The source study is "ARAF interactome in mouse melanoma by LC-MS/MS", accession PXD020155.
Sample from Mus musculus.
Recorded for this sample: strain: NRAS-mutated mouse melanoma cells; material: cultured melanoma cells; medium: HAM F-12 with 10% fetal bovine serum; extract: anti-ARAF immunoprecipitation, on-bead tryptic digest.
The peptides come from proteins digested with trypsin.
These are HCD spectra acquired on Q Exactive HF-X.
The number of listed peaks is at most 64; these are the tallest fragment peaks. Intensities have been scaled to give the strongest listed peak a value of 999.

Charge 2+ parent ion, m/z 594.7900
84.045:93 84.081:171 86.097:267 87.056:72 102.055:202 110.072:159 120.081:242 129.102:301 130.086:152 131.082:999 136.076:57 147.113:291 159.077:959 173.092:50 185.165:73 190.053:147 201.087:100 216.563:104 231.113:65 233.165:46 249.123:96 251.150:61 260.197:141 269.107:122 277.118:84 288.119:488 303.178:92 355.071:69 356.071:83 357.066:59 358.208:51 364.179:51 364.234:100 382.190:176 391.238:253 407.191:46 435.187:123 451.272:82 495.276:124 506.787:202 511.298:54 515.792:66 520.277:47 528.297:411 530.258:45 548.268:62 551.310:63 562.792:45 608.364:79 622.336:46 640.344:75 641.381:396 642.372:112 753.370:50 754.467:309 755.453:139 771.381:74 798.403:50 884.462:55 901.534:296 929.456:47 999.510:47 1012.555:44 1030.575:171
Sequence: (+42.01)-M(+15.99)FSLDSFRK (confidence 0.90)
PTMs: acetylation on the N-terminus and oxidation on M1
Chemical formula: C53H81N13O16S
Monoisotopic mass: 1187.5645 Da
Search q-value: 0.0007
Observed mass: 1187.565 Da
Stretches of unproven order: F2-R8
Annotation: 129.102 y1-H2O, 147.113 y1, 86.097 immonium L/I, 120.081 immonium F, 84.081 immonium K-NH3, 130.086 y1-NH3, 190.053 b1, 999.510 y8, 562.792 precursor-CH4SO^2